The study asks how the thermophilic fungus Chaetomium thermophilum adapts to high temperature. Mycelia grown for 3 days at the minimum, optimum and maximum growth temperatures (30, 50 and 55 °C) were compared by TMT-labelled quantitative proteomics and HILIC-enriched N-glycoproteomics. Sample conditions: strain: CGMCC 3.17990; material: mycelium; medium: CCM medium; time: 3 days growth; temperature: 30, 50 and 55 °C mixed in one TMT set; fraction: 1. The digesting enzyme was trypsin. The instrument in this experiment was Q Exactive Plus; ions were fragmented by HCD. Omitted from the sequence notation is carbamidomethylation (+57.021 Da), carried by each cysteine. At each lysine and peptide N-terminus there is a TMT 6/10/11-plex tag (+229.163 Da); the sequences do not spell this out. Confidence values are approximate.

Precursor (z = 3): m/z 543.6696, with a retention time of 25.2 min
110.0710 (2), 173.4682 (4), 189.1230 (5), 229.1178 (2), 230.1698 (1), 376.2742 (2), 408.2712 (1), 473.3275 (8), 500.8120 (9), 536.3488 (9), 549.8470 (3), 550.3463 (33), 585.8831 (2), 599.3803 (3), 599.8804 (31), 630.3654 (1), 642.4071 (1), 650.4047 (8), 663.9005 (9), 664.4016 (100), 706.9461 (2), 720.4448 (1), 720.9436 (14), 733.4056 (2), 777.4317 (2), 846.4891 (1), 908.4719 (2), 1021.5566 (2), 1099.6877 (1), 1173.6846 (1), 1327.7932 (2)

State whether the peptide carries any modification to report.
No.

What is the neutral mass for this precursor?
A neutral mass of 1627.987 Da follows from (m/z − 1.00728) × 3.

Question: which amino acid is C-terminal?
Alanine (A).

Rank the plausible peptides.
{"VKEAGGVVELVA": "99%"}

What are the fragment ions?
y2 (189.1230), internal-VE (229.1178), tag ion (230.1698), b3(2+) (408.2712), b6(2+) (500.8120), b7(2+) (550.3463), b8(2+) (599.8804), b9(2+) (664.4016), b10(2+) (720.9436), b7 (1099.6877), b9 (1327.7932)
Probable co-eluting peptide: DVSVFMLHPK/3 at m/z 544.32, with y1 (376.2742), y2 (473.3275), b4 (630.3654), b5 (777.4317), b6 (908.4719), b7 (1021.5566)